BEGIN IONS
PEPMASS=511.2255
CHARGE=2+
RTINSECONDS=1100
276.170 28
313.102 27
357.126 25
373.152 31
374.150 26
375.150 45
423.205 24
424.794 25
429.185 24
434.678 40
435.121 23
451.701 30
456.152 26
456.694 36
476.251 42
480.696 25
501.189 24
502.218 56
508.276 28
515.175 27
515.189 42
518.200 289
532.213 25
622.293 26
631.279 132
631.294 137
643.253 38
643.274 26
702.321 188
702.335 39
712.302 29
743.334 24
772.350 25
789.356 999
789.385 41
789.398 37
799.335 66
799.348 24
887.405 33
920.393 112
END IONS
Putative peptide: TMSAIY[Phospho]QK, high
Mods: phosphorylation on Y6 | Formula: C41H69N10O16PS | Monoisotopic mass: 1020.4351 Da | Error: +1.3 ppm | Share of listed intensity explained: 63% | Bonds covered: 5 of 7 | Order not shown by the fragments: Y6-K8
Annotation: y6 789.36 | y3 518.20 | y5 702.32 | y4 631.28 | y7 920.39 | p-H2O(2+) 502.22 | int(SAIY[Phospho]) 515.19 | b4-H2O 373.15

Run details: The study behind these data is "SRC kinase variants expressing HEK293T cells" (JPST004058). The biological material was derived from Homo sapiens. Sample details: strain: HEK293T; material: cell lysate; extract: TiO2 phosphopeptide enrichment. Enzyme: trypsin.